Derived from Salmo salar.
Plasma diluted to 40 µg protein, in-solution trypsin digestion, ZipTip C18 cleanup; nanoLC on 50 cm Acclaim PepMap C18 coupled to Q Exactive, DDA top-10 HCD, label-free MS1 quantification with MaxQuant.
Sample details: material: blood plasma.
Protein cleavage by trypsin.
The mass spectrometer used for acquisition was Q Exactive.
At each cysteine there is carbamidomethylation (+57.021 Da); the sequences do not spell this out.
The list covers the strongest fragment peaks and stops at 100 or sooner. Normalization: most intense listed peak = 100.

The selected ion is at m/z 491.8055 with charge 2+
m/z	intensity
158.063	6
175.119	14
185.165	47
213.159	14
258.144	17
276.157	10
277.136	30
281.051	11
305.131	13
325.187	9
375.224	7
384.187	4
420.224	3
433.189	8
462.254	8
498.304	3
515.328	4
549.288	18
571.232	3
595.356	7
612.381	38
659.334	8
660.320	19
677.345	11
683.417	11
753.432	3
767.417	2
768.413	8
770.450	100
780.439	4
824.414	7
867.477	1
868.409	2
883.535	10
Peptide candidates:
- VLSAPNLLR (almost certain, 99%)
Molecular formula: C44H79N13O12
Precursor error: -0.7 ppm
Share of listed intensity explained: 56%
Backbone bonds with an ion: 6 of 8
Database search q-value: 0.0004
Order not fixed by the main ion series: N6-L8
Annotation: 175.119 = y1, 185.165 = a2, 213.159 = b2, 325.187 = internal PNL, 498.304 = y4-NH3, 515.328 = y4, 595.356 = y5-NH3, 612.381 = y5, 683.417 = y6, 770.450 = y7, 883.535 = y8